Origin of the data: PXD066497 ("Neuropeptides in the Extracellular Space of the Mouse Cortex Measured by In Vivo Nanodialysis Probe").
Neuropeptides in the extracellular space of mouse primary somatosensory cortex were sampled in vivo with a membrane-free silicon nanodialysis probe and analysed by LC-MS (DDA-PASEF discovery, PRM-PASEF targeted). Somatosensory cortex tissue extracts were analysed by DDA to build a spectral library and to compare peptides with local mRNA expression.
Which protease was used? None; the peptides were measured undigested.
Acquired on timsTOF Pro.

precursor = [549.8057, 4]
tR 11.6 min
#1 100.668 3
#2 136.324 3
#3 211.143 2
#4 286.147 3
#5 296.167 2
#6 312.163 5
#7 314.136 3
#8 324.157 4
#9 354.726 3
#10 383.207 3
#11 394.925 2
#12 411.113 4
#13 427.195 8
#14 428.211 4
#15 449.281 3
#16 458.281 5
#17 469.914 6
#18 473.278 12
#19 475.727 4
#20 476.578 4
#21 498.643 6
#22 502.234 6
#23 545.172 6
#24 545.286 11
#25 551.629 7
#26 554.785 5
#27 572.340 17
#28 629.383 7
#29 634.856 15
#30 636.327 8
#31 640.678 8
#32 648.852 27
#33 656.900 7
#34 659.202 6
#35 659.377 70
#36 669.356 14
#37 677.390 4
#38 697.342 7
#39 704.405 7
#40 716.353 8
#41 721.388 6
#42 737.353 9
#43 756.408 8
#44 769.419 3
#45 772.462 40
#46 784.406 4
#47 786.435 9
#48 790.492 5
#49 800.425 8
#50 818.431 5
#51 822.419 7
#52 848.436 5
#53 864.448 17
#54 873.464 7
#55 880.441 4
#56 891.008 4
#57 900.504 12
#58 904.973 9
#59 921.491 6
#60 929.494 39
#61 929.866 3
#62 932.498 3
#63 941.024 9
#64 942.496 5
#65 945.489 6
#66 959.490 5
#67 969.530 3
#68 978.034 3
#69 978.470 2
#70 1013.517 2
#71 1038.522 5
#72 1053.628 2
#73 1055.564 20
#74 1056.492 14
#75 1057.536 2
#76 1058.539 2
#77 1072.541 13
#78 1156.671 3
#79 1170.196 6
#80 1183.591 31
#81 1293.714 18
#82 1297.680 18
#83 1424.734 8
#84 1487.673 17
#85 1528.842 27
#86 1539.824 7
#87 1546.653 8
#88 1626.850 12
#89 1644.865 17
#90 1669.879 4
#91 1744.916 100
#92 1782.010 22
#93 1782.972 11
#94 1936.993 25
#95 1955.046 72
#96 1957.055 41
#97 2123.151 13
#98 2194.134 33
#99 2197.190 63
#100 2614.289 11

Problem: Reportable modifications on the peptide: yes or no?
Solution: Yes (acetylation on the N-terminus).

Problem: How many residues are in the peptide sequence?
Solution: Number of residues: 20.

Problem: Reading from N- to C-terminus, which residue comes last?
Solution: That is glycine (G).

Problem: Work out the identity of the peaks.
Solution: [(473.278, "y5"), (572.340, "y6"), (648.852, "b11++"), (659.377, "y7"), (756.408, "y14-NH3++"), (769.419, "b13++"), (772.462, "y8"), (864.448, "y16-NH3++"), (929.494, "y17++"), (969.530, "y18-NH3++"), (978.034, "y18++"), (1156.671, "y11"), (1424.734, "b12"), (1528.842, "y14"), (1626.850, "y15-NH3"), (1744.916, "y16"), (1955.046, "y18")]

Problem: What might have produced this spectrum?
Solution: [Acetyl]-AKPLTDSERQKQISVRGIAG (prob. 99%)